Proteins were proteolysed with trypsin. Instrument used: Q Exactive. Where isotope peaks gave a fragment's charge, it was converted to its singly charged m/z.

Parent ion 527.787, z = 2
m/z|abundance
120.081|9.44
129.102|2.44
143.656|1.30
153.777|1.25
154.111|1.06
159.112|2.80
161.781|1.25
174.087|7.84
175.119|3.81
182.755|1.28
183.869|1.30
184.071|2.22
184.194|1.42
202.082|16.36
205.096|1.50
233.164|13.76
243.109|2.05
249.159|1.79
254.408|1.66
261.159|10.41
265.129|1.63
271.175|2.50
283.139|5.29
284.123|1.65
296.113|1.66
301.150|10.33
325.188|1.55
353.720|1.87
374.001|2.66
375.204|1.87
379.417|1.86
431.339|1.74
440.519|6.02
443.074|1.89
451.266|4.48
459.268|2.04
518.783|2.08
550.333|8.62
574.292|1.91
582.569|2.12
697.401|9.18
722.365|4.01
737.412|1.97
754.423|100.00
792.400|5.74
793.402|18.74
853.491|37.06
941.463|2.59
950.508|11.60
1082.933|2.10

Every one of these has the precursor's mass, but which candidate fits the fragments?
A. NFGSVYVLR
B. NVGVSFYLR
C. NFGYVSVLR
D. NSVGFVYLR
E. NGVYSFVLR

The answer is D. The matched b and y ions number 2 for A, 2 for B, 1 for C, 8 for D and 1 for E.

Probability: 0.99
Peak annotations:
754.423  y6
853.491  y7
202.082  b2
301.150  b3
120.081  immonium F
697.401  y5
550.333  y4
174.087  a2
283.139  b3-18
451.266  y3
175.119  y1
271.175  y2-17
184.071  b2-18
518.783  prec-18^2+
284.123  b3-17
205.096  int GF